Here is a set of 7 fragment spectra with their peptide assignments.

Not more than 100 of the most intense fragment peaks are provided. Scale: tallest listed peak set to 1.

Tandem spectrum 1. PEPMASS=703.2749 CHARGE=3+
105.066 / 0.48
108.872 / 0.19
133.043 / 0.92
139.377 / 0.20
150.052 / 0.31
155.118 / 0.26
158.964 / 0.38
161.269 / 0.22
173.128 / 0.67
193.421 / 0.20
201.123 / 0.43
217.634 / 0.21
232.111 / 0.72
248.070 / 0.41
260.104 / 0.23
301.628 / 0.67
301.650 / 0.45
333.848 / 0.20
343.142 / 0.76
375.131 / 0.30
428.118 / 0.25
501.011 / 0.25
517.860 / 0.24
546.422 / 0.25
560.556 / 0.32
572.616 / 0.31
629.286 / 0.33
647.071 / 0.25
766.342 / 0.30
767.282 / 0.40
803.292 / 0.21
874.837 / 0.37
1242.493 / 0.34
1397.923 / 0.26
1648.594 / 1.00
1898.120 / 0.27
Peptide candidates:
1. LSC(cam)VDMC(cam)TEMDHGC(cam)QHK: 0.90
Modifications: carbamidomethylation on C3, carbamidomethylation on C7 and carbamidomethylation on C14
Calculated monoisotopic mass: 2106.8050 Da
Bonds covered: 6 of 16
Neutral mass: 2106.803 Da
Fragment ions:
Imm-C(cam) 133.043
a2 173.128
b2 201.123
b3-H2O 343.142
int C(cam)VD 375.131
y5 629.286
y6 766.342
y12 2+ 767.282
y10 1242.493
y13 1648.594

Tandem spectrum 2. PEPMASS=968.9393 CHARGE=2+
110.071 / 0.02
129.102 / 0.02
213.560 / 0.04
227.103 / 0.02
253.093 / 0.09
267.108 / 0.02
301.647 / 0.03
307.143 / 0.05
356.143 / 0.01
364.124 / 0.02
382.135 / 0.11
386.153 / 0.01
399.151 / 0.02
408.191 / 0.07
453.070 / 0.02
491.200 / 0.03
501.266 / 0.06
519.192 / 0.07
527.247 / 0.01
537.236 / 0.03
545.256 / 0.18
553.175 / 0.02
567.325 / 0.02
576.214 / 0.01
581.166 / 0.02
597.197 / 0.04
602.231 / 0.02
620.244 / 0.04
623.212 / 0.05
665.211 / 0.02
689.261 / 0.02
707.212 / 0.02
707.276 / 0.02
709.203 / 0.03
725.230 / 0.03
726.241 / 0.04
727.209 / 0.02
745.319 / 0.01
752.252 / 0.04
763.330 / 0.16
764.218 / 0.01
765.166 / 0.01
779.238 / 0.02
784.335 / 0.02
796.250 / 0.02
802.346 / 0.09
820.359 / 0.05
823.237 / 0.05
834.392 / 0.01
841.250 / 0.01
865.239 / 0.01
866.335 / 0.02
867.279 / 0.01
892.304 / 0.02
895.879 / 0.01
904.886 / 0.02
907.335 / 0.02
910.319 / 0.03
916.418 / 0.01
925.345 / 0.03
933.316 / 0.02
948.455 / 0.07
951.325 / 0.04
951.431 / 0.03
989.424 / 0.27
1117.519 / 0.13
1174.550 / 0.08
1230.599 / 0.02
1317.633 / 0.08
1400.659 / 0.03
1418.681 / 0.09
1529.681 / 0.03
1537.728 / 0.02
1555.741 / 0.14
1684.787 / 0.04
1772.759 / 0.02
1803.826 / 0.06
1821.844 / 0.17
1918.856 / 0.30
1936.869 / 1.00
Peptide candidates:
1. DHEHTSIKPEPEETC(cam)K: 0.99
Modifications: carbamidomethylation on C15
Calculated monoisotopic mass: 1935.8633 Da
Bonds covered: 13 of 15
Neutral mass: 1935.864 Da
Fragment ions:
Imm-H 110.071
y1-H2O 129.102
int PE 227.103
b2 253.093
int HE 267.108
y2 307.143
int EPE 356.143
b3-H2O 364.124
b3 382.135
y3 408.191
a4 491.200
b4 519.192
y4 537.236
b5-H2O 602.231
b5 620.244
b6-H2O 689.261
b6 707.276
y6-H2O 745.319
y6 763.330
b7-H2O 802.346
b7 820.359
b15 2+ 895.879
b8 948.455
y8 989.424
y9 1117.519
b10 1174.550
y10 1230.599
y11 1317.633
y12 1418.681
b13 1529.681
y13-H2O 1537.728
y13 1555.741
y14 1684.787
b15-H2O 1772.759
y15-H2O 1803.826
y15 1821.844
p 1936.869

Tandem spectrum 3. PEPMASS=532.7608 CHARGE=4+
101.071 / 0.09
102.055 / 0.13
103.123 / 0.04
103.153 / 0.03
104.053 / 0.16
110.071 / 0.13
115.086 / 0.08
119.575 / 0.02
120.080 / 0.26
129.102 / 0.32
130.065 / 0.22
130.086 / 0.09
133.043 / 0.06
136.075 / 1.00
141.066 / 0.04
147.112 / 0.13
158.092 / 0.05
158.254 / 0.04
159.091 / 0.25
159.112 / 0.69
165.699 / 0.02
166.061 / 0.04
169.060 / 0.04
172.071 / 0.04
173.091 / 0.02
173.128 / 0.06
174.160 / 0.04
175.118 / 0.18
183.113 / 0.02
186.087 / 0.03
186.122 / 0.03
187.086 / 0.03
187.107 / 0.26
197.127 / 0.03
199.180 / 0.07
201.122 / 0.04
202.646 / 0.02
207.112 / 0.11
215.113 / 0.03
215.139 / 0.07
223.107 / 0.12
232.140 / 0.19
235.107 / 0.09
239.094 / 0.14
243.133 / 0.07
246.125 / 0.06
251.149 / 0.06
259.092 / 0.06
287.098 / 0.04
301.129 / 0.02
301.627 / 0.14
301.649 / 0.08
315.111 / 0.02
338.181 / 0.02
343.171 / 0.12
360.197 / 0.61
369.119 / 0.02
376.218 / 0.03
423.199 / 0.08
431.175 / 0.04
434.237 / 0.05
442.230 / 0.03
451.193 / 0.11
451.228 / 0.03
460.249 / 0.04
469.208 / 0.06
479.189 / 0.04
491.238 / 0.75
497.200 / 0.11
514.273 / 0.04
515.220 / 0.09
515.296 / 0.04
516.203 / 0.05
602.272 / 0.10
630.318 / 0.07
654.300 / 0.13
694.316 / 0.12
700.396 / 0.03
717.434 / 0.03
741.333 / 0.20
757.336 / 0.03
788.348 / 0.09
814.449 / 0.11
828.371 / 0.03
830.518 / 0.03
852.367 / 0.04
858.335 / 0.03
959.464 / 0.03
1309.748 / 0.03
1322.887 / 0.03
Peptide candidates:
1. SVEDKSEKELLESYMQGR: 0.90
Modifications: none
Calculated monoisotopic mass: 2127.0154 Da
Bonds covered: 8 of 17
Neutral mass: 2127.014 Da
Fragment ions:
Imm-Q 101.071
Imm-E 102.055
Imm-M 104.053
Imm-Y 136.075
y1-NH3 158.092
a2 159.112
y1 175.118
int QG 186.087
b2 187.107
y2-NH3 215.113
int EL-CO 215.139
y2 232.140
int EL 243.133
y4 2+ 246.125
y3-NH3 343.171
y3 360.197
b4 431.175
y4 491.238
y5 654.300
y6 741.333
b7-H2O 757.336
y7-H2O 852.367

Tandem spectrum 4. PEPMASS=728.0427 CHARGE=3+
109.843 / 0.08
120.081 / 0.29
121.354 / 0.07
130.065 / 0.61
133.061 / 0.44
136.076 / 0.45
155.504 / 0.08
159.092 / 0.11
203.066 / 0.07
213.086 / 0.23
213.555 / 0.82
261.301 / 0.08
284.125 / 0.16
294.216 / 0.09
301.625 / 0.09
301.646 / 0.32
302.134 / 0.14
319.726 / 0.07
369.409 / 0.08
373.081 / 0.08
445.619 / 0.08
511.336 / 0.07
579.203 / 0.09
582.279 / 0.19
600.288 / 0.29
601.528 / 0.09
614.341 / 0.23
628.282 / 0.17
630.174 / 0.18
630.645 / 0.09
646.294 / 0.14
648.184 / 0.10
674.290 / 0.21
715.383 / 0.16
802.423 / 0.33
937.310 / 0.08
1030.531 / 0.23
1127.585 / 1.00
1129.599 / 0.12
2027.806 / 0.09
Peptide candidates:
1. DSVVADNLQIPDISTPGVWR: 0.90
Modifications: none
Calculated monoisotopic mass: 2181.1066 Da
Bonds covered: 7 of 19
Neutral mass: 2181.106 Da
Fragment ions:
Imm-W 159.092
b2 203.066
b3-H2O 284.125
b3 302.134
y5 614.341
y6 715.383
y7 802.423
y9 1030.531
y10 1127.585

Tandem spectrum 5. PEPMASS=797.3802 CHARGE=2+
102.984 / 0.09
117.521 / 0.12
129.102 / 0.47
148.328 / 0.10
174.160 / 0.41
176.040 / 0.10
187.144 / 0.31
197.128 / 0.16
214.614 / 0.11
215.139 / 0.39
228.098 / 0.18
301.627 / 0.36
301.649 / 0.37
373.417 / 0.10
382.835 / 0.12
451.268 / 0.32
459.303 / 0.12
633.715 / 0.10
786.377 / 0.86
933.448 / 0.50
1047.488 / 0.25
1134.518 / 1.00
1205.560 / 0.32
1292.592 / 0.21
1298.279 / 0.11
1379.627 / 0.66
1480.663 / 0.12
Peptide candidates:
1. LTSSASNFGYDLYR: 0.99
Modifications: none
Calculated monoisotopic mass: 1592.7471 Da
Bonds covered: 9 of 13
Neutral mass: 1592.746 Da
Fragment ions:
a2 187.144
b2-H2O 197.128
b2 215.139
y3 451.268
y6 786.377
y7 933.448
y8 1047.488
y9 1134.518
y10 1205.560
y11 1292.592
y12 1379.627
y13 1480.663

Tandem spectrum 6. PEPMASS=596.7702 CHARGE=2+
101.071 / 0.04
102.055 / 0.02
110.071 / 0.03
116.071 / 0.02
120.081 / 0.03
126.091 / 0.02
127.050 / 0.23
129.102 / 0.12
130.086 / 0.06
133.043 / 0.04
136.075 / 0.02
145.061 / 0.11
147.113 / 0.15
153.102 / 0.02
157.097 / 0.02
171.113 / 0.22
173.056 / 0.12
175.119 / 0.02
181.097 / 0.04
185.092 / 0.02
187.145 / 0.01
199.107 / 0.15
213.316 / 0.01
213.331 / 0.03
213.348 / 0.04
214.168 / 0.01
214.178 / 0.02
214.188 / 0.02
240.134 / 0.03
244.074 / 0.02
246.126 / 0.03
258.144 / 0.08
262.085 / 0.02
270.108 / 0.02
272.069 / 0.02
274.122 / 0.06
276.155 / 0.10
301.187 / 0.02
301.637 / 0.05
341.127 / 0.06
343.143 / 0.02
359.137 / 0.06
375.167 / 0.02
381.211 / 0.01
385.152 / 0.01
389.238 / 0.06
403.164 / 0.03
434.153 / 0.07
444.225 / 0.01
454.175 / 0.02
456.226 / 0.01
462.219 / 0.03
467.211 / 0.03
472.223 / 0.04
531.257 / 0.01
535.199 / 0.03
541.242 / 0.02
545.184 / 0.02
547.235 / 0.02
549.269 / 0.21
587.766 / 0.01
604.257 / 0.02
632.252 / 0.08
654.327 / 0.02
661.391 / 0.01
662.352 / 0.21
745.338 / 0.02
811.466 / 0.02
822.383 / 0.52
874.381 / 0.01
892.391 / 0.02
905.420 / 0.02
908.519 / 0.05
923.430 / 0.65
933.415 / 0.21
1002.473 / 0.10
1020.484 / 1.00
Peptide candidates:
1. GDPTC(cam)LC(cam)IEK: 0.99
Modifications: carbamidomethylation on C5 and carbamidomethylation on C7
Calculated monoisotopic mass: 1191.5264 Da
Bonds covered: 8 of 9
Neutral mass: 1191.526 Da
Fragment ions:
Imm-E 102.055
y1-H2O 129.102
y1-NH3 130.086
Imm-C(cam) 133.043
a2 145.061
y1 147.113
int PT-CO 171.113
b2 173.056
int PT-H2O 181.097
int PT 199.107
int TC(cam)-H2O 244.074
int C(cam)L-CO 246.126
y2-H2O 258.144
int TC(cam) 262.085
b3 270.108
int C(cam)L 274.122
y2 276.155
int PTC(cam)-H2O 341.127
int PTC(cam) 359.137
int TC(cam)L 375.167
int C(cam)IE-H2O 385.152
y3 389.238
int C(cam)IE 403.164
int C(cam)LC(cam) 434.153
y7 2+ 462.219
int PTC(cam)L 472.223
y4-H2O 531.257
int TC(cam)LC(cam) 535.199
int C(cam)LC(cam)I 547.235
y4 549.269
p-H2O 2+ 587.766
int PTC(cam)LC(cam) 632.252
y5 662.352
int PTC(cam)LC(cam)I 745.338
y6 822.383
y7-H2O 905.420
y7 923.430
y8-H2O 1002.473
y8 1020.484

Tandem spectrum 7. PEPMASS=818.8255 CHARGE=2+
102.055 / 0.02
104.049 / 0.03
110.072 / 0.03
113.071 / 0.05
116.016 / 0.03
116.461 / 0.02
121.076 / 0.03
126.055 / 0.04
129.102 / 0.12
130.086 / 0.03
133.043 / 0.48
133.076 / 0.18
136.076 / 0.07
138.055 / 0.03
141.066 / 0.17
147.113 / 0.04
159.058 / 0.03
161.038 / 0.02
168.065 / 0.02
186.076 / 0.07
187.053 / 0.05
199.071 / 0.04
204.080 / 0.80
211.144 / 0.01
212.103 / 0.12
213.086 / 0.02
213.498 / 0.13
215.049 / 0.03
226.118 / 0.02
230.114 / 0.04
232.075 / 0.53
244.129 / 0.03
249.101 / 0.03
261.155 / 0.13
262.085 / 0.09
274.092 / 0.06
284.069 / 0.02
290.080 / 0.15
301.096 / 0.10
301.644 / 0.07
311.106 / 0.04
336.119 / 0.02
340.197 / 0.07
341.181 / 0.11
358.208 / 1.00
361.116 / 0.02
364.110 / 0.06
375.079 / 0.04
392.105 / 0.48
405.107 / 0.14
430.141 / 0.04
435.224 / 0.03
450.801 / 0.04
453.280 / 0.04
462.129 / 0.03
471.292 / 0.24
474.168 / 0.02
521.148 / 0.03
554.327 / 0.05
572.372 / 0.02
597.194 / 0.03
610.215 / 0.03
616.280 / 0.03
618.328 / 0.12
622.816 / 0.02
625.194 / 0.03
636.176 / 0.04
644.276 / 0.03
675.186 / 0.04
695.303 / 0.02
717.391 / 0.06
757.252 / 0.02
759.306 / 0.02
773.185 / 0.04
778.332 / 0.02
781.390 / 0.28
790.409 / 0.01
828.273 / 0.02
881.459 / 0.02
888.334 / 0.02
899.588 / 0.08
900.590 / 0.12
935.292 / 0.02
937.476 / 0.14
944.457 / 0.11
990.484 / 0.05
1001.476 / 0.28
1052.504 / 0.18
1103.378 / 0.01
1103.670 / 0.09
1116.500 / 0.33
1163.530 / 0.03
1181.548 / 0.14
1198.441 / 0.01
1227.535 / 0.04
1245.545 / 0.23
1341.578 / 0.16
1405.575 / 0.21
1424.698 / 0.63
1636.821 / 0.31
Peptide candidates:
1. C(cam)AC(cam)EDGYYM(ox)LPNK: 0.99
Modifications: carbamidomethylation on C1, carbamidomethylation on C3 and oxidation on M9
Calculated monoisotopic mass: 1635.6368 Da
Bonds covered: 11 of 12
Neutral mass: 1635.636 Da
Fragment ions:
Imm-E 102.055
y1-H2O 129.102
y1-NH3 130.086
a1 133.043
Imm-Y 136.076
y1 147.113
a2 204.080
int LP 211.144
int PN 212.103
b2 232.075
y2-NH3 244.129
y2 261.155
int C(cam)E-CO 262.085
int C(cam)E 290.080
int YM(ox) 311.106
int DGY 336.119
y3-H2O 340.197
y3-NH3 341.181
y3 358.208
int AC(cam)E 361.116
a3 364.110
b3 392.105
int C(cam)ED 405.107
y4-H2O 453.280
int C(cam)EDG 462.129
y4 471.292
int YYM(ox) 474.168
b4 521.148
y5-CH4SO 554.327
y5 618.328
b5 636.176
b6-H2O 675.186
y6-CH4SO 717.391
y6 781.390
y8-CH4SO 937.476
y7 944.457
y8 1001.476
y9-CH4SO 1052.504
y9 1116.500
y10-CH4SO 1181.548
y10-H2O 1227.535
y10 1245.545
y11-CH4SO 1341.578
y11 1405.575

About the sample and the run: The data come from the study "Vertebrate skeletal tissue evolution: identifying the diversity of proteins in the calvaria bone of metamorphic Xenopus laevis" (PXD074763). Species of origin: Xenopus laevis. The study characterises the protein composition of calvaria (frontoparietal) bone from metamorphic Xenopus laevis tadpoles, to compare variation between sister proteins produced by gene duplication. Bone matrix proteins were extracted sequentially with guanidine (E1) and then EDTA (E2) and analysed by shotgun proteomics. Proteins were cut into peptides with trypsin. The mass spectrometer used for acquisition was Q Exactive HF-X. Fragments with a clear isotope pattern were recalculated as singly charged ions.